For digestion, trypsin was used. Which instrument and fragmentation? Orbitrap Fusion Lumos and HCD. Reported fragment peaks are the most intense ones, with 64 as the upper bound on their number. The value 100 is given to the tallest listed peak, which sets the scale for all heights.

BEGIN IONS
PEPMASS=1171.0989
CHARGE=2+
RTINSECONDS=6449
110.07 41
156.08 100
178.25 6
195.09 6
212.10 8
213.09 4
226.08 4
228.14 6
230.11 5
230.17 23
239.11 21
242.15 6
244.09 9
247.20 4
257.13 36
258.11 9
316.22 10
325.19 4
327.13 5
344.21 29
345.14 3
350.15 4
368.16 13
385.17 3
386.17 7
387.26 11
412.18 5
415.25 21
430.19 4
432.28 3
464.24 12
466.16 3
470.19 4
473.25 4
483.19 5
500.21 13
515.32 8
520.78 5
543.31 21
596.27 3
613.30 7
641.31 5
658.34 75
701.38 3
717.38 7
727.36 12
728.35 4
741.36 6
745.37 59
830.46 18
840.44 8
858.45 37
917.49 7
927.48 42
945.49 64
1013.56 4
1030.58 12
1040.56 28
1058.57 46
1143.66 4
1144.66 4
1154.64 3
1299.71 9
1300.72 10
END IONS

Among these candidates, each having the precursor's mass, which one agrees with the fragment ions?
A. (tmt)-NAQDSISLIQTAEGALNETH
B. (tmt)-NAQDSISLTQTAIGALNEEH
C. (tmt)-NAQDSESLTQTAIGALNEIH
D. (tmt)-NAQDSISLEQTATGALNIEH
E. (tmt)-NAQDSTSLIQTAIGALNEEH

The answer is A, (tmt)-NAQDSISLIQTAEGALNETH. Matched b and y ions per candidate: 15 for A, 9 for B, 6 for C, 9 for D and 6 for E.

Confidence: firm, 99%
Ions assigned: 110.07: imm(H), 156.08: y1+, 212.10: internal QT-H2O, 228.14: internal LN, 230.11: internal QT, 230.17: tag ion, 239.11: y2-H2O+, 242.15: internal IQ, 244.09: internal QD, 257.13: y2+, 258.11: internal AEG, 316.22: a1+, 327.13: internal NET-H2O, 344.21: b1+, 345.14: internal NET, 368.16: y3-H2O+, 386.17: y3+, 387.26: a2+, 415.25: b2+, 430.19: internal QTAE, 483.19: y4-NH3+, 500.21: y4+, 515.32: a3+, 543.31: b3+, 596.27: y5-NH3+, 613.30: y5+, 641.31: b4-NH3+, 658.34: b4+, 717.38: a5+, 727.36: b5-H2O+, 741.36: y7+, 745.37: b5+, 830.46: a6+, 840.44: b6-H2O+, 858.45: b6+, 917.49: a7+, 927.48: b7-H2O+, 945.49: b7+, 1030.58: a8+, 1040.56: b8-H2O+, 1058.57: b8+, 1154.64: b9-NH3+, 1299.71: b10+, 1300.72: b10+ M+1